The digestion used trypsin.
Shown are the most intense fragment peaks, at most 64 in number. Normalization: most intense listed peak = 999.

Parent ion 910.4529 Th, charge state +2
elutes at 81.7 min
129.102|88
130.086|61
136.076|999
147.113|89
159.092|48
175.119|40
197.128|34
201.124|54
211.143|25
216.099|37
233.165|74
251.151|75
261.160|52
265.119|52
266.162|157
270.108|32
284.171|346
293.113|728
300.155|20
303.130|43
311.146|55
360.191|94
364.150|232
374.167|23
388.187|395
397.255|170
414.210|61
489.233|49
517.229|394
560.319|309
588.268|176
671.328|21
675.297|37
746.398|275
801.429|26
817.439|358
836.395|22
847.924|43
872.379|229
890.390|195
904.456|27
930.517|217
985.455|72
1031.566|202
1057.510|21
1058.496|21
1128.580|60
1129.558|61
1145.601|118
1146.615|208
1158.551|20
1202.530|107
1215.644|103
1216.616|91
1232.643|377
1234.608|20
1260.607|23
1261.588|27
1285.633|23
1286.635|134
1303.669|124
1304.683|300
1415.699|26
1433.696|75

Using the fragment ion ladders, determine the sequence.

The precursor ion (m/z 910.4529, charge 2+) has a neutral mass of 1818.891 Da.

y series (read from the C-terminus; start 19.018, water plus a proton):
y1 147.113: +128.095 = K
y2 284.171: +137.058 = H
y3 397.255: +113.084 = L/I
y4 560.319: +163.064 = Y
y5 746.398: +186.079 = W
y6 817.439: +71.041 = A
y7 930.517: +113.078 = L/I
y8 1031.566: +101.049 = T
y9 1145.601: +114.035 = N
y10 1232.643: +87.042 = S
y11 1303.669: +71.026 = A
What remains between the final y ion and the whole peptide (MH+)? 516.23 = an unread stretch

b ladder, starting at 1.007 for a proton, read from the N-terminus:
b 388.187: +387.180 = an unread stretch
b 517.229: +129.042 = E
b 588.268: +71.039 = A
b 675.297: +87.029 = S
b 890.390: +215.093 = a gap consistent with N + T, or Q + S

Result: [gap 387.180]EASNTLAWYLHK, incomplete where a mass is shown. I and L are not distinguished.

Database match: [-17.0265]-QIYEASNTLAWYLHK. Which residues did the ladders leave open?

[-17.0265]-QIY weighs 387.179, for the gap of 387.180.
Its calculated mass is 1818.894 Da, and the precursor gives 1818.891.

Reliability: 99%
Peak annotations: Imm-Y 136.076 | internal YE 293.113 | b3 388.187 | b4 517.229 | y10 1232.643 | y6 817.439 | y2 284.171 | y4 560.319 | y5 746.398 | internal YEA 364.150 | b8-18 872.379 | y7 930.517 | y8 1031.566 | b8 890.390 | b5 588.268 | y3 397.255 | y2-18 266.162 | y11 1303.669 | y9 1145.601 | a3 360.191 | y1 147.113 | y1-18 129.102 | internal LH 251.151 | b9-18 985.455 | internal YLH 414.210 | y1-17 130.086 | y9-17 1128.580 | internal YE-28 265.119 | a4 489.233 | Imm-W 159.092 | internal SNT 303.130 | b6 675.297 | internal NT 216.099 | a2 197.128 | y12-17 1415.699 | internal ASNT 374.167